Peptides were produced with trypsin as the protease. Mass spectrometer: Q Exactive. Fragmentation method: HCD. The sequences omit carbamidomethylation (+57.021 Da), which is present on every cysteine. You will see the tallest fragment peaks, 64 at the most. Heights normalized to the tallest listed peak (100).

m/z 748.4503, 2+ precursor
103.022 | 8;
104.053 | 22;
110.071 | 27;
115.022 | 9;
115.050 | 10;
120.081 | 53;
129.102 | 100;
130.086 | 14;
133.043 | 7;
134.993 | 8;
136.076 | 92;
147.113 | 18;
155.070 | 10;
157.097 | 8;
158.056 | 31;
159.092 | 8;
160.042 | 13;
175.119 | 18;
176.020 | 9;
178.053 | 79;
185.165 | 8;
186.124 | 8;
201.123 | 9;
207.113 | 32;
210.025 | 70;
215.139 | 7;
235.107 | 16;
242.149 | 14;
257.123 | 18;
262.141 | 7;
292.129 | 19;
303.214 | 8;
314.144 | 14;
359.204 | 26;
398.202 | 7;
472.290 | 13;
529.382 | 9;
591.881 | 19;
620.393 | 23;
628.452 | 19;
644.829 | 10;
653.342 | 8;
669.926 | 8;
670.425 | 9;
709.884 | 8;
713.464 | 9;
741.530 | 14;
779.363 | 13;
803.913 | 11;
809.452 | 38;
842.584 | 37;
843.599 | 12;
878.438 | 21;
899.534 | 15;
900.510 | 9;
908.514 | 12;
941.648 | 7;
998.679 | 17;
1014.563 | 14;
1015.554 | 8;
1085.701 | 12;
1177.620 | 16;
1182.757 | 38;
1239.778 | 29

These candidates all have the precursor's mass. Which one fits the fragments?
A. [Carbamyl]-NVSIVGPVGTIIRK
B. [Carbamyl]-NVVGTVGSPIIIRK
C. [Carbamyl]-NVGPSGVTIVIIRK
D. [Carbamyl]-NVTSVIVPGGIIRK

C
Ion matches (b and y): 9 for A, 8 for B, 17 for C and 8 for D.

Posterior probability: 0.90
Assignments: y1-H2O (129.102), y11 (1182.757), y7 (842.584), b1 (158.056), y12 (1239.778), y12(2+) (620.393), y5 (628.452), y11(2+) (591.881), y1 (147.113), b2 (257.123), y9 (998.679), y1-NH3 (130.086), b3 (314.144), y6 (741.530), y10 (1085.701), y4 (529.382), y13(2+) 13C (670.425), y2 (303.214), y13(2+) (669.926), y8 (941.648)